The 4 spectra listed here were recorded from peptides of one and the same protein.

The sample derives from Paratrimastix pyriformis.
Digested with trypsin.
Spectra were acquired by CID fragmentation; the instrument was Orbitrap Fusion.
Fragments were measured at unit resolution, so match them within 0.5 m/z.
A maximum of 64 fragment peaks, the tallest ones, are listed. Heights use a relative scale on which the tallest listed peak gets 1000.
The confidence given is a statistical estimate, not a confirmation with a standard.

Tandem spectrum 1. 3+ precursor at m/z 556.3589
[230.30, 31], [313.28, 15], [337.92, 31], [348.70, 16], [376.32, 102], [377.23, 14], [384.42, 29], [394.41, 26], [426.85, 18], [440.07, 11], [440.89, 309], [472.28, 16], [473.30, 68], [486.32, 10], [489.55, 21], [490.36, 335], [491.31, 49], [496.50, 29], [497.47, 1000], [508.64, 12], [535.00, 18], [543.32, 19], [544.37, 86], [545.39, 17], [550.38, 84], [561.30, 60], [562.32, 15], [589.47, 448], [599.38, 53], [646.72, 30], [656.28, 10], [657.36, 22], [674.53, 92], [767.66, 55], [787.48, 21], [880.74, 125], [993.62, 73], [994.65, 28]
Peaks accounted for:
m/z 376.32: y1 +K[TMT6plex]
m/z 490.36: y2 +N
m/z 561.30: y3 +A
m/z 674.53: y4 +L
m/z 337.92: y4(2+)
m/z 787.48: y5 +L
m/z 394.41: y5(2+)
m/z 599.38: b4
m/z 767.66: b6 +PA
m/z 384.42: b6(2+)
m/z 880.74: b7 +I
m/z 440.89: b7(2+)
m/z 993.62: b8 +L
m/z 497.47: b8(2+)
m/z 589.47: b10(2+) +LA
m/z 473.30: y2-17
m/z 544.37: y3-17
m/z 657.36: y4-17
m/z 550.38: parent-18(3+)
m/z 377.23: y1 13C
m/z 491.31: y2 13C
m/z 545.39: y3-17 13C
m/z 562.32: y3 13C
m/z 994.65: b8 13C
Rank 1: [TMT6plex]-AGQIPAILLANK[TMT6plex]
ID confidence: confident
Close rivals: none close

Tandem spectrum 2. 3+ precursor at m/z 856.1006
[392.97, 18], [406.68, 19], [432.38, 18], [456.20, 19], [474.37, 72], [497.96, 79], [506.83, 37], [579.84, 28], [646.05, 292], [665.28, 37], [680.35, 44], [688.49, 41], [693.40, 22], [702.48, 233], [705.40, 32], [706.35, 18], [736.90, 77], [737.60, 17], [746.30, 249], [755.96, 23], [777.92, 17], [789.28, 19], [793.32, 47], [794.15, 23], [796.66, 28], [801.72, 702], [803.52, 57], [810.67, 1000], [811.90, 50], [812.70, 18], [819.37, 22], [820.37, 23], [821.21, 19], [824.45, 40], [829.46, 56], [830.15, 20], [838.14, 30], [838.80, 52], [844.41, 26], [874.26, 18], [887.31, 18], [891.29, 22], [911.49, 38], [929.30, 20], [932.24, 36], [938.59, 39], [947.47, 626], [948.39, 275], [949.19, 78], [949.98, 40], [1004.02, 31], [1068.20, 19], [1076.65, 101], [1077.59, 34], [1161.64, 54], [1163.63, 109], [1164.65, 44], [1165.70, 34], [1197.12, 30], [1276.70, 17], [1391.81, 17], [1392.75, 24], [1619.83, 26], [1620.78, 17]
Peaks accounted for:
m/z 793.32: y7
m/z 947.47: y9 +PG
m/z 474.37: y9(2+)
m/z 1076.65: y10 +E
m/z 1163.63: y11 +S
m/z 1276.70: y12 +L
m/z 665.28: b5
m/z 911.49: b7 +FV
m/z 506.83: b8(2+) +T
m/z 646.05: b10(2+) +YD
m/z 702.48: b11(2+) +L
m/z 746.30: b12(2+) +S
m/z 1619.83: b13 +E
m/z 810.67: b13(2+)
m/z 693.40: b11-18(2+)
m/z 736.90: b12-18(2+)
m/z 801.72: b13-18(2+)
m/z 794.15: y7 13C
m/z 948.39: y9 13C
m/z 1077.59: y10 13C
m/z 1164.65: y11 13C
m/z 1620.78: b13 13C
Rank 1: [TMT6plex]-HAVGAFVTYDLSEPGTMESVAR
ID confidence: confident
Close rivals: none close

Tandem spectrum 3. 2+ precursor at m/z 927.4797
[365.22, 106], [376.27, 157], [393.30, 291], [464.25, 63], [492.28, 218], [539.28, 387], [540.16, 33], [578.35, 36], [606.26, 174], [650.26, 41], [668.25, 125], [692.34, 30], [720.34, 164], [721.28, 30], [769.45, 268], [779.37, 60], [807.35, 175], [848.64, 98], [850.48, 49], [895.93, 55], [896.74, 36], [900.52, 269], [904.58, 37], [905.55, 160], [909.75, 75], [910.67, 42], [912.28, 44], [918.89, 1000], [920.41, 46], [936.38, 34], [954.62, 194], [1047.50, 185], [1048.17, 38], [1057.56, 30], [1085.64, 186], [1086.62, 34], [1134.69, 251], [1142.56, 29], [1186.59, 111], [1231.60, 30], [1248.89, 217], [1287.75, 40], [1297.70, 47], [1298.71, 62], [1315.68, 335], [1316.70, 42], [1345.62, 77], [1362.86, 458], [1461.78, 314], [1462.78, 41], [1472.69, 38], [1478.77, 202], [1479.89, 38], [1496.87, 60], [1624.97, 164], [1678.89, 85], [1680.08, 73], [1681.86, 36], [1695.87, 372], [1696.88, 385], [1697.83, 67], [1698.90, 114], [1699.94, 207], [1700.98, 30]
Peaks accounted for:
m/z 376.27: y1 +K[TMT6plex]
m/z 539.28: y2 +Y
m/z 668.25: y3 +E
m/z 769.45: y4 +T
m/z 900.52: y5 +M
m/z 1047.50: y6 +F
m/z 1134.69: y7 +S
m/z 1248.89: y8 +N
m/z 1362.86: y9 +N
m/z 1461.78: y10 +V
m/z 393.30: b1 +[TMT6plex]-Y
m/z 492.28: b2 +V
m/z 606.26: b3 +N
m/z 720.34: b4 +N
m/z 807.35: b5 +S
m/z 954.62: b6 +F
m/z 1085.64: b7 +M
m/z 1186.59: b8 +T
m/z 1315.68: b9 +E
m/z 1478.77: b10 +Y
m/z 1231.60: y8-17
m/z 1345.62: y9-17
m/z 936.38: b6-18
m/z 1297.70: b9-18
m/z 1298.71: b9-17
m/z 365.22: a1
m/z 464.25: a2
m/z 578.35: a3
m/z 692.34: a4
m/z 1057.56: a7
m/z 1287.75: a9
m/z 918.89: parent-18(2+)
m/z 540.16: y2 13C
m/z 721.28: b4 13C
m/z 1086.62: b7 13C
m/z 1316.70: b9 13C
m/z 1462.78: y10 13C
m/z 1479.89: b10 13C
Rank 1: [TMT6plex]-YVNNSFMTEYK[TMT6plex]
ID confidence: confident
Close rivals: none close

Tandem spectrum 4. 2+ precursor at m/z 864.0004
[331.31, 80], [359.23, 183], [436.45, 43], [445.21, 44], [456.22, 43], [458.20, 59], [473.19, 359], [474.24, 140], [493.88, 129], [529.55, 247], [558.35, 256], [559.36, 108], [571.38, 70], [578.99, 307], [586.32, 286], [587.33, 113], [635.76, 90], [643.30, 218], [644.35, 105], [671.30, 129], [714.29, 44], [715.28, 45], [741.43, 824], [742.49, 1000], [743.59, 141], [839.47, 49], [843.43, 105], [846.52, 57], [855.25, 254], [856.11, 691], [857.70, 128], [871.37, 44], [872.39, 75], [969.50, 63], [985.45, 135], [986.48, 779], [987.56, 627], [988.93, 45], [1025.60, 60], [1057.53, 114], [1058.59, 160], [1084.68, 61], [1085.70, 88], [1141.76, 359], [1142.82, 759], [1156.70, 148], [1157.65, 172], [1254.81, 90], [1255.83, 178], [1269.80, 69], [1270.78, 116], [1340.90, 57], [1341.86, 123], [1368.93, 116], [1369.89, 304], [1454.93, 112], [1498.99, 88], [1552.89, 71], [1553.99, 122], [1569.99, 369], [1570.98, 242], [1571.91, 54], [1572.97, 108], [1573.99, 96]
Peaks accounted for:
m/z 458.20: y4
m/z 571.38: y5 +L
m/z 741.43: y7 +AV
m/z 985.45: y9 +ED
m/z 1084.68: y10 +V
m/z 1141.76: y11 +G
m/z 1254.81: y12 +I
m/z 1368.93: y13 +N
m/z 359.23: b1 +[TMT6plex]-E
m/z 473.19: b2 +N
m/z 586.32: b3 +I
m/z 643.30: b4 +G
m/z 742.49: b5 +V
m/z 871.37: b6 +E
m/z 986.48: b7 +D
m/z 1057.53: b8 +A
m/z 1156.70: b9 +V
m/z 1269.80: b10 +L
m/z 1340.90: b11 +A
m/z 1552.89: b13 +LV
m/z 839.47: y8-17
m/z 456.22: b2-17
m/z 969.50: b7-17
m/z 331.31: a1
m/z 445.21: a2
m/z 558.35: a3
m/z 714.29: a5
m/z 843.43: a6
m/z 855.25: parent-18(2+)
m/z 474.24: b2 13C
m/z 587.33: b3 13C
m/z 644.35: b4 13C
m/z 743.59: b5 13C
m/z 987.56: b7 13C
Rank 1: [TMT6plex]-ENIGVEDAVLALVR
ID confidence: confident
Close rivals: none close

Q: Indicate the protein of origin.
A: Ras-related protein Rab-32 (PAPYR_10759, A0ABQ8U575).

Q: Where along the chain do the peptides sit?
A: YVNNSFMTEYK (33-43), HAVGAFVTYDLSEPGTMESVAR (85-106), AGQIPAILLANK (115-126), ENIGVEDAVLALVR (156-169).

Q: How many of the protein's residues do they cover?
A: Of the 298 residues in the protein, the peptides cover 59, or 20%.